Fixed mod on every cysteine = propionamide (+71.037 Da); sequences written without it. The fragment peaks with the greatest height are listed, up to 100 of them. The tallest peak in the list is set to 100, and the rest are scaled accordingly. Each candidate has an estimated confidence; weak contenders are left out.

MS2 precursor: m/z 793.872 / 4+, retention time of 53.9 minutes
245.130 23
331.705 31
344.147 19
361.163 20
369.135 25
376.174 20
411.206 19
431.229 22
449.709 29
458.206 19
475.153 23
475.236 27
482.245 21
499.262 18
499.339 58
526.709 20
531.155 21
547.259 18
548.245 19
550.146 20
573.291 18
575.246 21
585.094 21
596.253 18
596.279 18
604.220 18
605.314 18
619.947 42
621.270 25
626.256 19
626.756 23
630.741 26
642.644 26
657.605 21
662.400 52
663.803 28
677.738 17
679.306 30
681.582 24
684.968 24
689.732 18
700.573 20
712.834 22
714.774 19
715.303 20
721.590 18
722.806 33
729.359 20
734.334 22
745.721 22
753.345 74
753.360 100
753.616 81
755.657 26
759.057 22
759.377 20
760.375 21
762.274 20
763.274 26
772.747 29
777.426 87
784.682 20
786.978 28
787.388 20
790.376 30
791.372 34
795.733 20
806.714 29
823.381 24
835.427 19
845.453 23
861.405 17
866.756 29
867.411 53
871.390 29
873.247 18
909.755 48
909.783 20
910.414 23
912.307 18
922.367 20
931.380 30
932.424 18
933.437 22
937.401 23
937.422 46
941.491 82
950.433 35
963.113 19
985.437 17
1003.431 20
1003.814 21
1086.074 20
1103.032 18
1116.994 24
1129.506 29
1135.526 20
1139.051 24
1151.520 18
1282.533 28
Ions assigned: y6 777.426; y4 499.339; y5 662.400; y21+++ 909.755; y5++ 331.705; y20+++ 866.756; y15+++ 642.644; b18++ 1116.994; y22+++ 933.437; y24+++ 1003.814; b5 575.246; b7 759.377
Ranked matches:
* YPNAELAWCQEEHKNQGYYDYVKPR, 90%
PTMs: only the fixed ones | Backbone bonds with an ion: 10 of 24 | From protein: 2-oxoglutarate dehydrogenase complex component E1 (OGDH, Q02218) | Measured neutral mass: 3171.459 Da | Stretches of unproven order: P2-N3, L6-A7, W8-Q10, E11-Y18, V22-R25

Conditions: Source organism: Homo sapiens. Experimental condition: material: cerebral cortex; clinical group: chronic traumatic encephalopathy; extract: sarkosyl-insoluble fraction. Proteins were cut into peptides with trypsin. Spectra from timsTOF Pro.